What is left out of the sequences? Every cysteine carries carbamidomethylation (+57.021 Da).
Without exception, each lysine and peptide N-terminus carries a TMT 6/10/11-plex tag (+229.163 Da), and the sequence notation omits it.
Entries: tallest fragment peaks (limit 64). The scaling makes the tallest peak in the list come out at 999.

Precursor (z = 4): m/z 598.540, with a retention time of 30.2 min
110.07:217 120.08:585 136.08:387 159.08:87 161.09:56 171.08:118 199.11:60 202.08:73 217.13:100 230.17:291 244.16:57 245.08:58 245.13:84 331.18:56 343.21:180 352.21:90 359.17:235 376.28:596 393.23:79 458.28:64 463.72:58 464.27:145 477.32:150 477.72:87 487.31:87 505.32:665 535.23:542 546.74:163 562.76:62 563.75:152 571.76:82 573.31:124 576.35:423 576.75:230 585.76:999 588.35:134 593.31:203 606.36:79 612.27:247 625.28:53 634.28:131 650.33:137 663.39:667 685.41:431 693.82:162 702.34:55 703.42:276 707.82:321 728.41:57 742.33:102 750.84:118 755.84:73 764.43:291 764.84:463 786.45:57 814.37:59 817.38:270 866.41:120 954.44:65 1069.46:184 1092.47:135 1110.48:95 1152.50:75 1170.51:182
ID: unknown

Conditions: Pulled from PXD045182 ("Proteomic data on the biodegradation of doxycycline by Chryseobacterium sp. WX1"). The material is from Chryseobacterium sp. P567. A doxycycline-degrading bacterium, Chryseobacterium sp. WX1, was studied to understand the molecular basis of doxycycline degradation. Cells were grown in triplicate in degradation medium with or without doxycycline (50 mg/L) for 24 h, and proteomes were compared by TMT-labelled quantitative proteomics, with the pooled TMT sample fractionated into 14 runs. Sample details: strain: WX1; material: cells; time: 24 h; medium: doxycycline degradation medium. Digestion protease: trypsin. Spectra were acquired by HCD fragmentation; the instrument was Orbitrap Exploris 480.